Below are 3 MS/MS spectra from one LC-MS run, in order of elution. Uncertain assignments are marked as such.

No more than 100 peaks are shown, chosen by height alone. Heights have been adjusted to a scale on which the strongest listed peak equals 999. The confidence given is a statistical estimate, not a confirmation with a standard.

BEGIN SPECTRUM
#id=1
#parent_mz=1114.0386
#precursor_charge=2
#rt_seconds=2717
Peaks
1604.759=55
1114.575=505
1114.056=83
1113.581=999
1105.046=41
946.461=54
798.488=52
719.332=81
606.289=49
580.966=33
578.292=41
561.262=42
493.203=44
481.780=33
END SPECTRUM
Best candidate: YSQNIYIQN(deam)RNIQTDNNK - 15%; else YSQNIYIQNRN(deam)IQTDNNK - 10%; else YSQNIYIQ(deam)NRNIQTDNNK - 5%; else something else - 70%
Peak identities for the first candidate: 493.203 [b4]; 578.292 [a5]; 606.289 [b5]; 719.332 [y6]; 946.461 [y8]; 1105.046 [parent-H2O++]; 1604.759 [y13-NH3]

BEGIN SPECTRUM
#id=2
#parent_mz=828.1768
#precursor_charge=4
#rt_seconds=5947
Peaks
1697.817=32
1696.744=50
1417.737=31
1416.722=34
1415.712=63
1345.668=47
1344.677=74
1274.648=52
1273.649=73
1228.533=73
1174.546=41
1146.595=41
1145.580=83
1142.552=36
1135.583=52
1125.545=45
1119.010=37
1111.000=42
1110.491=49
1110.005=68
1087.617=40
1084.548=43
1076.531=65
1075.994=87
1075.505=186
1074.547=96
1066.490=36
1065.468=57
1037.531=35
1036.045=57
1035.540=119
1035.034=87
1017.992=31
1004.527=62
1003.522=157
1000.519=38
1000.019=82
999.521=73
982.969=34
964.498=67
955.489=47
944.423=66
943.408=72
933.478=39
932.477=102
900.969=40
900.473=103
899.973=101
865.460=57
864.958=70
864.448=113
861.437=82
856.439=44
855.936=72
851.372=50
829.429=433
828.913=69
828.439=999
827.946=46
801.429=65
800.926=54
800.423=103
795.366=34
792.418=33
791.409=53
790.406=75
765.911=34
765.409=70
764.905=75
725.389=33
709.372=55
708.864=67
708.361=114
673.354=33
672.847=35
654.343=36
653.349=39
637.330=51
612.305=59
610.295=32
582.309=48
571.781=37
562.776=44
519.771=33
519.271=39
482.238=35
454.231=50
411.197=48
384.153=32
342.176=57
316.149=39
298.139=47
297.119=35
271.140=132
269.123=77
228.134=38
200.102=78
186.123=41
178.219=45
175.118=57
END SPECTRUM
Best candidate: AR(cit)GAAAQGQTQTVAAQAQALAAQAAAAAHAAQAHR - 90%
From protein: Phosphatidylinositol 4-kinase type 2-alpha (PI4K2A, Q9BTU6)
Peak identities: 175.118 [y1]; 200.102 [internal-AQ]; 269.123 [b3-NH3]; 271.140 [internal-AAQ]; 342.176 [internal-AAAQ]; 411.197 [b5-NH3]; 482.238 [b6-NH3]; 562.776 [b12-H2O++]; 571.781 [b12++]; 582.309 [y5]; 610.295 [b7-NH3]; 612.305 [b13-H2O++]; 637.330 [y13++]; 653.349 [y6]; 672.847 [y14++]; 673.354 [y14++ isotope]; 708.361 [y15++]; 708.864 [y15++ isotope]; 709.372 [y15++ 2nd isotope]; 764.905 [y16++]; 765.409 [y16++ isotope]; 765.911 [y16++ 2nd isotope]; 790.406 [y7]; 791.409 [y7 isotope]; 792.418 [y7 2nd isotope]; 795.366 [b9-NH3]; 800.423 [y17++]; 800.926 [y17++ isotope]; 801.429 [y17++ 2nd isotope]; 855.936 [b18++]; 856.439 [b18++ isotope]; 861.437 [y8]; 864.448 [y18++]; 899.973 [y19++]; 900.473 [y19++ isotope]; 900.969 [y19++ 2nd isotope]; 932.477 [y9]; 933.478 [y9 isotope]; 955.489 [y20-NH3++]; 999.521 [y21++]; 1000.019 [y21++ isotope]; 1000.519 [y21++ 2nd isotope]; 1003.522 [y10]; 1004.527 [y10 isotope]; 1035.034 [y22++]; 1035.540 [y22++ isotope]; 1036.045 [y22++ 2nd isotope]; 1074.547 [y11]; 1125.545 [b12-NH3]; 1142.552 [b12]; 1145.580 [y12]; 1273.649 [y13]; 1274.648 [y13 isotope]; 1344.677 [y14]; 1415.712 [y15]; 1416.722 [y15 isotope]; 1417.737 [y15 2nd isotope]

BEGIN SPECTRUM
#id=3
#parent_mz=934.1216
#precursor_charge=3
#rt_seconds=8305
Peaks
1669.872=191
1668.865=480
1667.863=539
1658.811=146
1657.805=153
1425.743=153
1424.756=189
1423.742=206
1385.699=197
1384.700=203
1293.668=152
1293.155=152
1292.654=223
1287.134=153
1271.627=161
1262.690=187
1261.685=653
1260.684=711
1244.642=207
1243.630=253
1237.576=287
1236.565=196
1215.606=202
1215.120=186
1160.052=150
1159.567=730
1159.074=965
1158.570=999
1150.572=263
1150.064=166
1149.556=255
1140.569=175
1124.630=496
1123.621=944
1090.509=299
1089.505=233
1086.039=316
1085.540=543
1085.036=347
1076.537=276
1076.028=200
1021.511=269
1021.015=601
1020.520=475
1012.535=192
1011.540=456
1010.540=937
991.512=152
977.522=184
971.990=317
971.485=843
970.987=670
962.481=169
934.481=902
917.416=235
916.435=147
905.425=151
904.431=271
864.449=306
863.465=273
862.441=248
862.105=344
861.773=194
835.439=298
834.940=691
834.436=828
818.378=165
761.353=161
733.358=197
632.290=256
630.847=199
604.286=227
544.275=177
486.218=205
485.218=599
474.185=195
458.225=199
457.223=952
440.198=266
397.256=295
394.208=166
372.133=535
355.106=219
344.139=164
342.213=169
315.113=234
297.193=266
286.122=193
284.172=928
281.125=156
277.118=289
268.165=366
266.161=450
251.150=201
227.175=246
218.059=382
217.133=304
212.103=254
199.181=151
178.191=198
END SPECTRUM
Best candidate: C(cam)GPGLFEVGSEPFYHLFD(-h2o)GQALLHK - 80%; else something else - 20%
Peak identities: 199.181 [internal-LL-CO]; 212.103 [internal-GPG]; 218.059 [b2]; 227.175 [internal-LL]; 251.150 [internal-HL]; 266.161 [y2-H2O]; 268.165 [internal-PGL]; 277.118 [internal-FE]; 284.172 [y2]; 315.113 [b3]; 344.139 [a4]; 372.133 [b4]; 397.256 [y3]; 457.223 [a5]; 458.225 [a5 isotope]; 485.218 [b5]; 486.218 [b5 isotope]; 544.275 [internal-PGLFE]; 604.286 [a6]; 630.847 [y11++]; 632.290 [b6]; 834.436 [y14++]; 834.940 [y14++ isotope]; 835.439 [y14++ 2nd isotope]; 861.773 [y23+++]; 862.105 [y23+++ isotope]; 862.441 [y23+++ 2nd isotope]; 863.465 [y8]; 917.416 [b9]; 962.481 [y17-NH3++]; 970.987 [y17++]; 971.485 [y17++ isotope]; 971.990 [y17++ 2nd isotope]; 1010.540 [y9]; 1011.540 [y9 isotope]; 1012.535 [y9 2nd isotope]; 1020.520 [y18++]; 1021.015 [y18++ isotope]; 1021.511 [y18++ 2nd isotope]; 1076.028 [y19-H2O++]; 1076.537 [y19-H2O++ isotope]; 1085.036 [y19++]; 1085.540 [y19++ isotope]; 1086.039 [y19++ 2nd isotope]; 1123.621 [y10]; 1124.630 [y10 isotope]; 1149.556 [y20-H2O++]; 1150.064 [y20-H2O++ isotope]; 1150.572 [y20-H2O++ 2nd isotope]; 1158.570 [y20++]; 1159.074 [y20++ isotope]; 1159.567 [y20++ 2nd isotope]; 1215.120 [y21++]; 1243.630 [y22++]; 1260.684 [y11]; 1261.685 [y11 isotope]; 1262.690 [y11 2nd isotope]; 1423.742 [y12]; 1424.756 [y12 isotope]; 1667.863 [y14]; 1668.865 [y14 isotope]; 1669.872 [y14 2nd isotope]

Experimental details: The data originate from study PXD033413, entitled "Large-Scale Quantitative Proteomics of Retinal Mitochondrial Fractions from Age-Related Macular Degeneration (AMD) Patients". Sample origin: Homo sapiens. For digestion, trypsin was used. The peptides were measured on Orbitrap Fusion Lumos.